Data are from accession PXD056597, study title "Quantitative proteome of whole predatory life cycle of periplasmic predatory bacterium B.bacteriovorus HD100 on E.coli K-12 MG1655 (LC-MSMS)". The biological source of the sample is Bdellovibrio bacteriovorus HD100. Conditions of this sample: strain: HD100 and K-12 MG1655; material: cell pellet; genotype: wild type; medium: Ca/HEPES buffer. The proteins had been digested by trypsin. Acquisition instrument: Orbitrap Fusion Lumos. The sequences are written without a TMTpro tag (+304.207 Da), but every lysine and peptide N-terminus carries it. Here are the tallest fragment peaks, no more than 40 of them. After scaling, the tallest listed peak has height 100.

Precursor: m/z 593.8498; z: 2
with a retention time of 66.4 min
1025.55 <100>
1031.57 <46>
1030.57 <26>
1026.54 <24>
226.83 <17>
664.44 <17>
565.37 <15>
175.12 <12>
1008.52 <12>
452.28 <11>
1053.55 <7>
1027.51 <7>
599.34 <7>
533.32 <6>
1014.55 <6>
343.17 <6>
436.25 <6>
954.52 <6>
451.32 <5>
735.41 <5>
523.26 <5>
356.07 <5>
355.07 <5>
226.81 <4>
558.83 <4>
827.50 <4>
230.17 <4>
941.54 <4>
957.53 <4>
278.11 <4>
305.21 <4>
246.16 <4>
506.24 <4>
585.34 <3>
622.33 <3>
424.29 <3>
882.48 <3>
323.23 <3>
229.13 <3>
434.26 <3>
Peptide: FLVYNAR [99%]
Elemental formula: C50[13C]7H88N12[15N]2O13
Calculated mass: 1185.6831 Da
Mass error: +1.7 ppm
Intensity explained: 24%
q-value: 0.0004
Precursor neutral mass: 1185.685 Da
Peak labels:
1025.55 <100> unassigned
1031.57 <46> unassigned
1030.57 <26> unassigned
1026.54 <24> unassigned
226.83 <17> unassigned
664.44 <17> b3
565.37 <15> b2
175.12 <12> y1
1008.52 <12> unassigned
452.28 <11> b1
1053.55 <7> unassigned
1027.51 <7> unassigned
599.34 <7> unassigned
533.32 <6> unassigned
1014.55 <6> unassigned
343.17 <6> y3-NH3
436.25 <6> unassigned
954.52 <6> unassigned
451.32 <5> unassigned
735.41 <5> y6
523.26 <5> y4
356.07 <5> unassigned
355.07 <5> unassigned
226.81 <4> unassigned
558.83 <4> unassigned
827.50 <4> b4
230.17 <4> unassigned
941.54 <4> b5
957.53 <4> unassigned
278.11 <4> unassigned
305.21 <4> cleaved tag
246.16 <4> y2
506.24 <4> y4-NH3
585.34 <3> unassigned
622.33 <3> y5
424.29 <3> a1
882.48 <3> unassigned
323.23 <3> unassigned
229.13 <3> y2-NH3
434.26 <3> unassigned